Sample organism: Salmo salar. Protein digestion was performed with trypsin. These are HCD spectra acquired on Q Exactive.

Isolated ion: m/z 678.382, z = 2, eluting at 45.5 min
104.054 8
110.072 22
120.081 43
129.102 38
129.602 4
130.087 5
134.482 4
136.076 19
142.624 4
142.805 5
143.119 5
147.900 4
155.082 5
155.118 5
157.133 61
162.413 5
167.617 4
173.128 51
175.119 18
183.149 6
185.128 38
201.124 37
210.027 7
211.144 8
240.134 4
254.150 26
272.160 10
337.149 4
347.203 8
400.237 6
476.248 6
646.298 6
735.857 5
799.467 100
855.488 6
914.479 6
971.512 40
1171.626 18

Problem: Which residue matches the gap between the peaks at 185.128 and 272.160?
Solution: Gap: 87.032 | Match: serine (S) | Residue mass: 87.032

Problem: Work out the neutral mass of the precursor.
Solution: The expression (m/z − 1.00728) × 2 evaluates to 1354.749 Da.

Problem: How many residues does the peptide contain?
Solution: The peptide is 13 residues long.

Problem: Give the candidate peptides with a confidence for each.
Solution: AISIGDPLLEATR (confidence 99%)

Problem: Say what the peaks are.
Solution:
a2	157.133
internal IS-CO	173.128
y1	175.119
internal PL-CO	183.149
b2	185.128
internal IS	201.124
internal PL	211.144
b3-H2O	254.150
b3	272.160
y3	347.203
y7^2	400.237
y4	476.248
y7	799.467
y8	914.479
y9	971.512
y11	1171.626

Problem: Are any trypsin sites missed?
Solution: No missed cleavages.

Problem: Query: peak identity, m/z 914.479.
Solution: The signal at m/z 914.479 corresponds to y8, namely the last 8 residues (DPLLEATR), charge 1+.

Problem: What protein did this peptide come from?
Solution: 4-trimethylaminobutyraldehyde dehydrogenase (A9A1A, B5X2H6), residues 324 to 336.

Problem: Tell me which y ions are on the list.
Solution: y1, y3, y4, y7, y8, y9 and y11.